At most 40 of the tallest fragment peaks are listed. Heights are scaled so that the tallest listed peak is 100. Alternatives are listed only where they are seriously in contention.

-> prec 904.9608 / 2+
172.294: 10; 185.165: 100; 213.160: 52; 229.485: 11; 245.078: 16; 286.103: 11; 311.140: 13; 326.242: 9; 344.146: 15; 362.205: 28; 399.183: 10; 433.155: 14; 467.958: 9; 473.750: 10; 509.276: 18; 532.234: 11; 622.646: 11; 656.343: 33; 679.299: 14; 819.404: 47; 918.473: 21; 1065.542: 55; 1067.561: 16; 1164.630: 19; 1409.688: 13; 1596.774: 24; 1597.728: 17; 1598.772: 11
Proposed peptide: IVSTDEVFVYFFSQK
Match probability: 0.99
Close rivals: -
Modified residues: none; Molecular formula: C87H125N17O25; Monoisotopic mass: 1807.9033 Da; Mass error: +2.1 ppm; Intensity explained: 73%; Bonds covered: 8 of 14; Observed mass: 1807.907 Da
Marked peaks:
172.294: 10 = ?; 185.165: 100 = a2; 213.160: 52 = b2; 229.485: 11 = ?; 245.078: 16 = int(DE); 286.103: 11 = ?; 311.140: 13 = int(YF); 326.242: 9 = ?; 344.146: 15 = int(DEV); 362.205: 28 = y3; 399.183: 10 = ?; 433.155: 14 = int(STDE); 467.958: 9 = ?; 473.750: 10 = ?; 509.276: 18 = y4; 532.234: 11 = ?; 622.646: 11 = ?; 656.343: 33 = y5; 679.299: 14 = ?; 819.404: 47 = y6; 918.473: 21 = y7; 1065.542: 55 = y8; 1067.561: 16 = ?; 1164.630: 19 = y9; 1409.688: 13 = ?; 1596.774: 24 = y13; 1597.728: 17 = ?; 1598.772: 11 = ?

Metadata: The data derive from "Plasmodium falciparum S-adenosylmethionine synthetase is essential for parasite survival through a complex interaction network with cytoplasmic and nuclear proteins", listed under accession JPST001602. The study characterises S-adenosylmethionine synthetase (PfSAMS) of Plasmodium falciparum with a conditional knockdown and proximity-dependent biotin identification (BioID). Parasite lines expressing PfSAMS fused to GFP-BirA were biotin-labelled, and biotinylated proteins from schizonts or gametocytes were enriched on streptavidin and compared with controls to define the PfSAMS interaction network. Digestion of the proteins employed trypsin. The fragmentation method was HCD.